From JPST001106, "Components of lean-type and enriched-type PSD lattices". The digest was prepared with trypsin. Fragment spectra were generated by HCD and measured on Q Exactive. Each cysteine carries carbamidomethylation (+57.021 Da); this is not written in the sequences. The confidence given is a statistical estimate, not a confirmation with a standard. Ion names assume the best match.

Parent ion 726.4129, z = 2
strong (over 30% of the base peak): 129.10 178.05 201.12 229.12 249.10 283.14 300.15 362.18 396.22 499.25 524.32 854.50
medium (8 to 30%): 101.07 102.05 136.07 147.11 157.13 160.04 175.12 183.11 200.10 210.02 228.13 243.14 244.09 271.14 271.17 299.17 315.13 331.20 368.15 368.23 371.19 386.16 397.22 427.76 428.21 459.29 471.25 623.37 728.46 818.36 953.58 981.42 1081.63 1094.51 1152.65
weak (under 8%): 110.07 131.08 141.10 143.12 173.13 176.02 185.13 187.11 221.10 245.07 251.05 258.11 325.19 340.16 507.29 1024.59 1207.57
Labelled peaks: y(1)+ +K at 147.11 | y(3)+ +PS at 331.20 | y(4)+ +K at 459.29 | y(8)+ at 854.50 | y(8)++ at 427.76 | y(9)+ +V at 953.58 | y(11)+ +GA at 1081.63 | b(2)+ +DL at 229.12 | b(3)+ +A at 300.15 | b(4)+ +A at 371.19 | b(5)+ +G at 428.21 | b(6)+ +A at 499.25 | y(1)-H2O+ at 129.10 | a(2)+ at 201.12 | a(6)+ at 471.25 | int LA-CO at 157.13 | int LA at 185.13 | int AAG at 200.10 | int NL at 228.13 | int AAGA at 271.14 | int PAN at 283.14 | int ANL at 299.17 | int GAVP at 325.19 | int PANL at 396.22 | int PANLK at 524.32
Match: DLAAGAVPANLKPSK
Certainty: almost certain
Other contenders: none in contention
PTMs: none
Elemental formula: C64H110N18O20
Monoisotopic mass: 1450.8144 Da
Error: -2.2 ppm
Order not shown by the fragments: D1-L2, P8-L11, P13-S14